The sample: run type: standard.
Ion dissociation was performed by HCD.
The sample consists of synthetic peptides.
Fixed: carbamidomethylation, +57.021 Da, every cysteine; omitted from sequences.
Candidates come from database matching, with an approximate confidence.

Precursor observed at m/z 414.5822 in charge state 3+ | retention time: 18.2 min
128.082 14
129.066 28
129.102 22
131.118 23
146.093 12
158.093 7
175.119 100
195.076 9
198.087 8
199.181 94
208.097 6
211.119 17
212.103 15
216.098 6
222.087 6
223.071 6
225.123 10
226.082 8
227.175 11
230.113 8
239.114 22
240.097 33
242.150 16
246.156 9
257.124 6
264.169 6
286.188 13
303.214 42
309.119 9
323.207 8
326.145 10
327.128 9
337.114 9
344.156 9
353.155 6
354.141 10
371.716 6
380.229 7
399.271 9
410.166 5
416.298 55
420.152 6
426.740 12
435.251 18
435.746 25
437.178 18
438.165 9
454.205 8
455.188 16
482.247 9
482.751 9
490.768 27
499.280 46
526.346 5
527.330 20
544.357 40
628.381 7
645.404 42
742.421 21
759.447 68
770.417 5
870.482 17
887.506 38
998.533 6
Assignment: LLQQNTQLKR
Confidence: secure
PTMs: none | Monoisotopic mass: 1240.7252 Da | Precursor mass error: -0.3 ppm | Intensity explained: 67% | Bonds covered: 8 of 9 | Observed mass: 1240.725 Da | Stretches of unproven order: none
Matched peaks:
  175.119 y1
  199.181 a2
  759.447 y6
  416.298 y3
  499.280 y8-H2O^2+
  645.404 y5
  303.214 y2
  544.357 y4
  887.506 y7
  435.746 y7-NH3^2+
  742.421 y6-NH3
  527.330 y4-NH3
  435.251 y7-H2O^2+
  870.482 y7-NH3
  242.150 int. LQ
  212.103 int. TQ-H2O
  286.188 y2-NH3
  227.175 b2
  326.145 int. QNT-H2O
  344.156 int. QNT
  399.271 y3-NH3
  230.113 int. TQ
  323.207 y5^2+
  198.087 int. NT-H2O
  628.381 y5-NH3
  380.229 y6^2+
  158.093 y1-NH3
  371.716 y6-NH3^2+
  998.533 y8-NH3
  264.169 y4-NH3^2+
  216.098 int. NT
  257.124 int. QQ
  526.346 y4-H2O